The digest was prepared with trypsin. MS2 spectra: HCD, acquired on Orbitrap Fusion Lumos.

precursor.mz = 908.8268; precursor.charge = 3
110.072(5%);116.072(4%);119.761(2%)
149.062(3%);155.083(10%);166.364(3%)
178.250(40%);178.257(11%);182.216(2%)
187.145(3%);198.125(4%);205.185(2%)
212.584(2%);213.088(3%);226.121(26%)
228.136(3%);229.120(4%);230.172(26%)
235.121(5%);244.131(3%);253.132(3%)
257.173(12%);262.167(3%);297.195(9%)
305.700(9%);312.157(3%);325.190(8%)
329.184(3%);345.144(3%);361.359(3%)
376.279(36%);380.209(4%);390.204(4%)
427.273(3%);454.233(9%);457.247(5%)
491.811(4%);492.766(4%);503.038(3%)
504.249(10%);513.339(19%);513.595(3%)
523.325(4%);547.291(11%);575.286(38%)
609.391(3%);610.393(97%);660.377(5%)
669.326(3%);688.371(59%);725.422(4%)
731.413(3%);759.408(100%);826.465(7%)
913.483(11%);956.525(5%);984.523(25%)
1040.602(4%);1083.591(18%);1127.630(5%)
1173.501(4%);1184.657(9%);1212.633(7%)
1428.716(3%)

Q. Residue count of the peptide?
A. It has 22 residues.

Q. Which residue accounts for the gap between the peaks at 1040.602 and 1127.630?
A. Spacing 87.028 -> serine (S), residue mass 87.032.

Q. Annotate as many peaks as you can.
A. {"y1": 376.279, "y2": 513.339, "y2^2+": 257.173, "y3": 610.393, "y3^2+": 305.700, "y4": 725.422, "y5": 826.465, "y7": 1040.602, "y8": 1127.630, "y9": 1184.657, "b1": 390.204, "b2": 504.249, "b3": 575.286, "b4": 688.371, "b5": 759.408, "b7": 913.483, "b8": 984.523, "b9": 1083.591, "b10": 1212.633, "a3": 547.291, "a4": 660.377, "a5": 731.413, "a8": 956.525, "int PG": 155.083, "int DP": 213.088, "int APG": 226.121, "int NI": 228.136, "int VE": 229.120, "int PH": 235.121, "int PGAV": 325.190, "int TNI": 329.184, "int ETN": 345.144, "int PGAVE": 454.233, "H immonium": 110.072, "intact tag": 230.172}

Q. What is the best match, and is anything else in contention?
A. [TMT6plex]-C[Carbamidomethyl]NAIAPGAVETNIGSTITDPHK[TMT6plex]
ID confidence: 0.99
Alternative assignments: -

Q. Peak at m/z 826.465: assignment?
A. The peak at m/z 826.465 is assigned to y5, which represents the last 5 residues (TDPHK), charge 1+.

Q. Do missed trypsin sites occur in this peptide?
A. None present.

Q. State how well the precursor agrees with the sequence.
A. The computed m/z is 908.8179; the error is therefore +9.8 ppm.